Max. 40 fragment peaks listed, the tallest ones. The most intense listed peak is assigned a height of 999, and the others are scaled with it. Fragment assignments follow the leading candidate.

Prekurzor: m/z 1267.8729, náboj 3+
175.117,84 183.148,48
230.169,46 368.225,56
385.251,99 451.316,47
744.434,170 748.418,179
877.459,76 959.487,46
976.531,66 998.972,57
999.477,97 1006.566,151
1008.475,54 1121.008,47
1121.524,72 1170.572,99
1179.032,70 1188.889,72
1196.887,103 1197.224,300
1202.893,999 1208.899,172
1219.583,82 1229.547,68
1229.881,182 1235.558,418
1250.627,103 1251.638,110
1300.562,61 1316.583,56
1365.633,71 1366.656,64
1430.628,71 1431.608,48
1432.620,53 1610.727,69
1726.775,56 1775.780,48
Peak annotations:
* 175.117 = y1 +R
* 385.251 = y3 +PL
* 744.434 = y6 +PYV
* 1006.566 = y8 +YV
* 1250.627 = y10 +ED
* 748.418 = b4
* 877.459 = b5 +E
* 976.531 = b6 +V
* 368.225 = y3-NH3
* 1251.638 = y10 13C
Putative peptide: [+304.2071]-ARTDEVPAGGS[+79.9663]RS[+79.9663]EAEDEDDEDYVPYVPLR - 0.90
Mass error: -11.8 ppm | Backbone bonds with an ion: 8 of 29 | Source protein: Probable ATP-dependent RNA helicase DDX41 (DDX41, Q9UJV9) | Protein positions: 11-40 | Taxon: Homo sapiens | Residues whose order the peaks leave open: A1-D4, P7-D20, E21-D22, Y23-V24, P25-V27, P28-L29

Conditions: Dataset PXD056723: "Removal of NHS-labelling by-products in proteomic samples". Organisms in this study: Homo sapiens and Bos taurus. The protease here was trypsin. Fragmentation by HCD; spectra measured on Orbitrap Ascend.